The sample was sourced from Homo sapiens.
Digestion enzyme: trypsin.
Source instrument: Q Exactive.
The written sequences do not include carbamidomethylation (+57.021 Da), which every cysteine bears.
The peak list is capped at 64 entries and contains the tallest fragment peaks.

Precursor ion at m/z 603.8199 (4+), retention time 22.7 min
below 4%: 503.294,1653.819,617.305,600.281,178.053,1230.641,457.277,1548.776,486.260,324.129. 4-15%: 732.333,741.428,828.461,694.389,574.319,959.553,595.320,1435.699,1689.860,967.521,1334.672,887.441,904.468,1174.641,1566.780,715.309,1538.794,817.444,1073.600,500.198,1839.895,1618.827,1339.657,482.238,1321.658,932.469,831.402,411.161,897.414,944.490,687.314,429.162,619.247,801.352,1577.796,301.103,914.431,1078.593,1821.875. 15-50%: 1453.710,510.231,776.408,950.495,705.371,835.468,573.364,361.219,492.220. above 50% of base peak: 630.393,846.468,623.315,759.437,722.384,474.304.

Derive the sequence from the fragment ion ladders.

Precursor m/z 603.8199 at 4+ works out to 2411.250 Da neutral mass.

y fragments, read from the C-terminus, starting with one water and one proton (19.018):
y(n) 361.219: +342.201 = a gap that this step does not resolve
y(n) 474.304: +113.085 = L/I
y(n) 630.393: +156.089 = perhaps R, or G + V (order unknown)
y(n) 759.437: +129.044 = E
y(n) 846.468: +87.031 = S
y(n) 959.553: +113.085 = L/I
y(n) 1073.600: +114.047 = N
y(n) 1174.641: +101.041 = T
y(n) 1334.672: +160.031 = C(+57.02)
y(n) 1577.796: +243.124 = perhaps D + K, or R + S (order unknown)
From the end of the y ladder to the whole peptide (MH+): 834.46 = a gap that this step does not resolve

b ladder as read from the N-terminus, with a proton (1.007) as the base:
b(n) 324.129: +323.122 = perhaps H + W (order unknown)
b(n) 411.161: +87.032 = S
b(n) 510.231: +99.070 = V
b(n) 623.315: +113.084 = L/I
b(n) 722.384: +99.069 = V
b(n) 835.468: +113.084 = L/I
b(n) 950.495: +115.027 = D
b(n) 1078.593: +128.098 = K
b(n) 1339.657: +261.064 = perhaps C(+57.02) + T, or M(+15.99) + N (order unknown)
b(n) 1453.710: +114.053 = N
b(n) 1653.819: +200.109 = perhaps L/I + S, or T + V (order unknown)
b(n) 1839.895: +186.076 = perhaps W, or A + D, or E + G (order unknown)

b 1839.895 plus y 630.393 differs from the neutral mass plus two protons by 57.02 = G
b 1839.895 plus y 474.304 differs from the neutral mass plus two protons by 99.07 = V

Result: <gap 323.122>SVLVLDKCTNLSEGVL<gap 342.201>, incomplete where a mass is shown. Read L as L or I.

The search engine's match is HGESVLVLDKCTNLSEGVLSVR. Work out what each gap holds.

The gap of 323.122 is HGE, calculated 323.123.
The gap of 342.201 is SVR, calculated 342.202.
The peptide's calculated mass is 2411.248 Da.

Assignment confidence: 99%
Fragment annotation: 324.129 -> b3 | 361.219 -> y3 | 411.161 -> b4 | 457.277 -> y4-NH3 | 474.304 -> y4 | 482.238 -> a5 | 492.220 -> b5-H2O | 510.231 -> b5 | 595.320 -> a6 | 623.315 -> b6 | 630.393 -> y6 | 694.389 -> a7 | 722.384 -> b7 | 741.428 -> y7-H2O | 759.437 -> y7 | 828.461 -> y8-H2O | 835.468 -> b8 | 846.468 -> y8 | 950.495 -> b9 | 959.553 -> y9 | 1073.600 -> y10 | 1078.593 -> b10 | 1174.641 -> y11 | 1321.658 -> b12-H2O | 1334.672 -> y12 | 1339.657 -> b12 | 1435.699 -> b13-H2O | 1453.710 -> b13 | 1548.776 -> b14-H2O | 1577.796 -> y14 | 1653.819 -> b15 | 1821.875 -> b17-H2O | 1839.895 -> b17